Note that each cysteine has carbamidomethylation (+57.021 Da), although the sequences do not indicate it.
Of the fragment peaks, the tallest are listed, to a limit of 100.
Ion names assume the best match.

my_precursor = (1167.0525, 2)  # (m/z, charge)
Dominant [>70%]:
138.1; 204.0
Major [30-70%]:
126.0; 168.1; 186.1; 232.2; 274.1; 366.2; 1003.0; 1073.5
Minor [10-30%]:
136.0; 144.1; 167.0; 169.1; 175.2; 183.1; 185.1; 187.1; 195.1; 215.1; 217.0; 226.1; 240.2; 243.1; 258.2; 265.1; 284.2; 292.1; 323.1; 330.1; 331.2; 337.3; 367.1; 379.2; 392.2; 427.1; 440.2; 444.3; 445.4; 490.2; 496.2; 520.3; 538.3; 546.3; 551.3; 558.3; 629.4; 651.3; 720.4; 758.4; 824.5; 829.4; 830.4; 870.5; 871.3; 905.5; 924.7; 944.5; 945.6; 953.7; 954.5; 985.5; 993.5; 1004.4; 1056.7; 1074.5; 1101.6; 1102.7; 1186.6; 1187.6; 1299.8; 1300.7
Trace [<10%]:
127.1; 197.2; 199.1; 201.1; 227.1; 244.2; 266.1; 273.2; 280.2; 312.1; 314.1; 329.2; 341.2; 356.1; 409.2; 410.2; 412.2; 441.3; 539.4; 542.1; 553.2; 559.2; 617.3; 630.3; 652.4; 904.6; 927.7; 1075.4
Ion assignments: y1 = 175.2, y2 = 232.2, y3 = 331.2, y4 = 444.3, y5 = 558.3, y6 = 629.4, y7 = 758.4, y8 = 829.4, y9 = 944.5, y10 = 1073.5, y11 = 1186.6, y12 = 1299.8, y16^2+ = 870.5, b2 = 217.0, b3 = 330.1, b4 = 427.1, y2-NH3 = 215.1, b2-H2O = 199.1, b3-H2O = 312.1, b4-H2O = 409.2, b5-H3PO4 = 496.2, y6 iso1 = 630.3, y8 iso1 = 830.4, y10 iso1 = 1074.5, y11 iso1 = 1187.6, y12 iso1 = 1300.7
Candidate peptides:
1. SEIPS[Phospho]PQSQLLEDAEANLVGR (90%)
2. SEIPSPQS[Phospho]QLLEDAEANLVGR (5%)
Mods: phosphorylation on S5
Monoisotopic mass: 2332.0948 Da
Intensity explained: 25%
Backbone bonds with an ion: 16 of 20

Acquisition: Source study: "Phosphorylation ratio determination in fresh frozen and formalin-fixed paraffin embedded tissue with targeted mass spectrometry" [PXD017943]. Sample organism: Homo sapiens. Experimental condition: material: fresh frozen brain tissue; clinical group: normal brain. Instrument | Orbitrap Fusion Lumos. Fragment m/z values are accurate only to about 0.5.